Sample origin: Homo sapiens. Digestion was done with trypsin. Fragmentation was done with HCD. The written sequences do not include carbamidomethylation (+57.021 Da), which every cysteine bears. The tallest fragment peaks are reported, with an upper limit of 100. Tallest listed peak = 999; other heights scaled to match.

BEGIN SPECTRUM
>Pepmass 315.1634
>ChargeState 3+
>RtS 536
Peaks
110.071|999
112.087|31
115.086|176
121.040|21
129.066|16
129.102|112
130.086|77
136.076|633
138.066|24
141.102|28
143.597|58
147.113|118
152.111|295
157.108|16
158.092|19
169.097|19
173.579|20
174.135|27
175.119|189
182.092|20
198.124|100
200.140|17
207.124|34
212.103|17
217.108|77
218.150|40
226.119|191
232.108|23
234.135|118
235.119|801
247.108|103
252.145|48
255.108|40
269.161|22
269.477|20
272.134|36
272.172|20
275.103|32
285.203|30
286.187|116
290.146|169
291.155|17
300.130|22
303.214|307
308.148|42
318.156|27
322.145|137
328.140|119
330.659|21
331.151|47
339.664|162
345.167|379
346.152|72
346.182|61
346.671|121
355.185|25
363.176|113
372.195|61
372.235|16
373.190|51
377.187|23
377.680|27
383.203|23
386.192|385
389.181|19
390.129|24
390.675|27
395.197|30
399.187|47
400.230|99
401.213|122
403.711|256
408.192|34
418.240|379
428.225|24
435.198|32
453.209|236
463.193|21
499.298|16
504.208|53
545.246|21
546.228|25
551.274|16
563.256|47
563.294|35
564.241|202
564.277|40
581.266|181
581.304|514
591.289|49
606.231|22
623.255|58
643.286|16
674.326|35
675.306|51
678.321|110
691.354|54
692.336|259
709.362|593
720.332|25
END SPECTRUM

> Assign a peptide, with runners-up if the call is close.
HPQYDRK
Confidence: very high, 99%

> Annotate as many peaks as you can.
147.113 y1 +K; 303.214 y2 +R; 152.111 y2(2+); 418.240 y3 +D; 581.304 y4 +Y; 291.155 y4(2+); 709.362 y5 +Q; 355.185 y5(2+); 403.711 y6(2+) +P; 269.477 y6(3+); 235.119 b2 +HP; 363.176 b3 +Q; 182.092 b3(2+); 399.187 b6(2+) +YDR; 129.102 y1-H2O; 130.086 y1-NH3; 285.203 y2-H2O; 286.187 y2-NH3; 143.597 y2-NH3(2+); 400.230 y3-H2O; 401.213 y3-NH3; 563.294 y4-H2O; 564.277 y4-NH3; 691.354 y5-H2O; 692.336 y5-NH3; 346.182 y5-H2O(2+); 346.671 y5-NH3(2+); 395.197 y6-NH3(2+); 217.108 b2-H2O; 345.167 b3-H2O; 346.152 b3-NH3; 173.579 b3-NH3(2+); 255.108 b4-NH3(2+); 623.255 b5-H2O; 390.675 b6-NH3(2+); 207.124 a2; 198.124 internal-PQ-CO; 226.119 internal-PQ; 272.134 internal-DR; 389.181 internal-PQY; 435.198 internal-YDR; 504.208 internal-PQYD; 563.256 internal-QYDR; 110.071 imm(H); 112.087 imm(R-NH3); 136.076 imm(Y)